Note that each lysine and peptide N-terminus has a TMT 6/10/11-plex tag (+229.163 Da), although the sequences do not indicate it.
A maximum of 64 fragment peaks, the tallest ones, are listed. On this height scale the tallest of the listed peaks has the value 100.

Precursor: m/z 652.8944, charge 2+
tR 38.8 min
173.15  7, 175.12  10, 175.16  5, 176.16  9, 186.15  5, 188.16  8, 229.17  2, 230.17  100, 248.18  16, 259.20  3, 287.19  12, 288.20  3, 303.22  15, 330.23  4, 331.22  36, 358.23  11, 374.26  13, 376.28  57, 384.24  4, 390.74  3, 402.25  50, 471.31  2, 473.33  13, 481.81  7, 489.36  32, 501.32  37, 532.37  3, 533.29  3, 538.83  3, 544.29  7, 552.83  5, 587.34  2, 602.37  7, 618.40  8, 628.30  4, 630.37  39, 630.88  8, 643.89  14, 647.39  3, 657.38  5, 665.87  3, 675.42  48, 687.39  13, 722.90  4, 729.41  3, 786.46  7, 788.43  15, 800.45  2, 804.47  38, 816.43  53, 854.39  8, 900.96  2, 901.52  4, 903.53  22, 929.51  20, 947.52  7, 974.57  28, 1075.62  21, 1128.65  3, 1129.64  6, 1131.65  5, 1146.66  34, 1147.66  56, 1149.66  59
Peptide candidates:
1. TALDGELK (0.99)
Modified residues: only the fixed ones
Elemental formula: C52[13C]8H103N11[15N]2O18
Theoretical neutral mass: 1303.7753 Da
Mass error: -0.8 ppm
Explained intensity: 56%
Backbone bonds with an ion: 6 of 7
Protein: Protein kintoun (Nop17l, Q0E9G3)
Taxon: Drosophila melanogaster
Measured neutral mass: 1303.774 Da
Stretches of unproven order: L3-D4
Explained peaks:
* 376.28 = y(1)
* 489.36 = y(2)
* 618.40 = y(3)
* 675.42 = y(4)
* 903.53 = y(6)
* 974.57 = y(7)
* 331.22 = b(1)
* 402.25 = b(2)
* 630.37 = b(4)
* 687.39 = b(5)
* 816.43 = b(6)
* 929.51 = b(7)
* 384.24 = b(2)-H2O
* 303.22 = a(1)
* 374.26 = a(2)
* 602.37 = a(4)
* 788.43 = a(6)
* 901.52 = a(7)
* 643.89 = parent-H2O 2+
* 230.17 = whole tag

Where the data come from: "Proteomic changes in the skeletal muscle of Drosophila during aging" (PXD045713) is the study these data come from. The sample material stems from Drosophila melanogaster. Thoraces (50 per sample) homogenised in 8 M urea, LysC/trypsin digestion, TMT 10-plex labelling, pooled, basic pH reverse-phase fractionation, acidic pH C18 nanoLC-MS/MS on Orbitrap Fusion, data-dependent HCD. Conditions of this sample: run type: fraction series; strain: w1118; material: thorax (skeletal muscle), male; mixed conditions: age 1 week and 8 weeks; fraction: 6. Proteolytic enzyme: trypsin. The peptide ions were fragmented by HCD; the mass spectrometer was Orbitrap Fusion.